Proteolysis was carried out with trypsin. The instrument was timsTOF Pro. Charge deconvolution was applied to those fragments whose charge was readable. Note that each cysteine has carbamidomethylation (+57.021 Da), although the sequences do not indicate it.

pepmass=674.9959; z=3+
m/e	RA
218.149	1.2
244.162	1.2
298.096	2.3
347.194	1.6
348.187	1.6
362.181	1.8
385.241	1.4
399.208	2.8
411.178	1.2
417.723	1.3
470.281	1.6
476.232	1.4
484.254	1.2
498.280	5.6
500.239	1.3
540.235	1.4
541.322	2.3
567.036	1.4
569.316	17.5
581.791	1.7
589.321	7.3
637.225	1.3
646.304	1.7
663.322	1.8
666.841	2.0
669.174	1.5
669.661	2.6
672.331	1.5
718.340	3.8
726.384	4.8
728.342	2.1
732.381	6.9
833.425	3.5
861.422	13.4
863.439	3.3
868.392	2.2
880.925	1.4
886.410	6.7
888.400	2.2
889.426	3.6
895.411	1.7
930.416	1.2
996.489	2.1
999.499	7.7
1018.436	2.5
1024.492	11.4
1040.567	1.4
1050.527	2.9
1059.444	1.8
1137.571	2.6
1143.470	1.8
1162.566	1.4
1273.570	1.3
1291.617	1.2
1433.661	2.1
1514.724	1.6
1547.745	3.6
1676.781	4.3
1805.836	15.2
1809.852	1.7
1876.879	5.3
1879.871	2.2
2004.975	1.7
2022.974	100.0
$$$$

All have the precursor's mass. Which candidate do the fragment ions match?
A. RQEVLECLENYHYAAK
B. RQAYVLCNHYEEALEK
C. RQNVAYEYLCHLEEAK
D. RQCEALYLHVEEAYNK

Answer C: RQNVAYEYLCHLEEAK.

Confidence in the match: 99%
Assignments: y2 218.149, internal CH 298.096, y3 347.194, b3 399.208, y4 476.232, b4 498.280, a5 541.322, b5 569.316, y9++ 581.791, y5 589.321, y10++ 646.304, y6 726.384, b6 732.381, a7 833.425, b7 861.422, y7-H2O 868.392, y7 886.410, b15-NH3++ 930.416, a8 996.489, y8 999.499, b8 1024.492, b9 1137.571, y9 1162.566, y10-H2O 1273.570, y10 1291.617, b12 1547.745, b13 1676.781, b14 1805.836, b15 1876.879, p 2022.974